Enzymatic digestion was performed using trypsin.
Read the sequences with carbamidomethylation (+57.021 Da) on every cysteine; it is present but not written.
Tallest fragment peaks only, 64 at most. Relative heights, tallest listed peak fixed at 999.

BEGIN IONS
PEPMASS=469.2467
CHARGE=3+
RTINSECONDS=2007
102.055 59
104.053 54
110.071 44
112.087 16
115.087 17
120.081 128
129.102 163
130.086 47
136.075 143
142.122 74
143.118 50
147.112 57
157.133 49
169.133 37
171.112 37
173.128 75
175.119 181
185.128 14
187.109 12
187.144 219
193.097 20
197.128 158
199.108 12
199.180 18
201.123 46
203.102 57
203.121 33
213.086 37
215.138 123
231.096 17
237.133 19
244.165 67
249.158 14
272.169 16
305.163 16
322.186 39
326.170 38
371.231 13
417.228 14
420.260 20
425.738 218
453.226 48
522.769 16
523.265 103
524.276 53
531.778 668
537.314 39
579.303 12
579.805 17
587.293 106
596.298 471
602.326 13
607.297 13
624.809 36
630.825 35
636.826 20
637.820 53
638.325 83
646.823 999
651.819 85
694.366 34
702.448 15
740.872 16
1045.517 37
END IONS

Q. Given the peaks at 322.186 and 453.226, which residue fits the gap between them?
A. The residue matching the gap of 131.040 is methionine (M), residue mass 131.040.

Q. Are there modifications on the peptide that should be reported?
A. Negative.

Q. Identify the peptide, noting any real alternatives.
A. ITEPDRQIMFR
ID confidence: 0.99
Lower-ranked matches: none close

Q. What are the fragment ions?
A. 102.055 = imm E | 104.053 = imm M | 112.087 = imm R-NH3 | 120.081 = imm F | 175.119 = y1 | 187.144 = a2 | 197.128 = b2-H2O | 203.102 = int. TE-CO | 213.086 = int. PD | 215.138 = b2 | 231.096 = int. TE | 305.163 = y2-NH3 | 322.186 = y2 | 326.170 = b3-H2O | 417.228 = y6-NH3(2+) | 425.738 = y6(2+) | 453.226 = y3 | 522.769 = y8-H2O(2+) | 523.265 = y8-NH3(2+) | 531.778 = y8(2+) | 587.293 = y9-H2O(2+) | 596.298 = y9(2+) | 637.820 = y10-H2O(2+) | 646.823 = y10(2+) | 694.366 = y5 | 1045.517 = y8-NH3

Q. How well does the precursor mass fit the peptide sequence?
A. Against the calculated m/z of 469.2467, the error is -0.1 ppm.

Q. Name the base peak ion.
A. The annotation at m/z 646.823 is y10(2+), which stands for the last 10 residues (TEPDRQIMFR), charge 2+.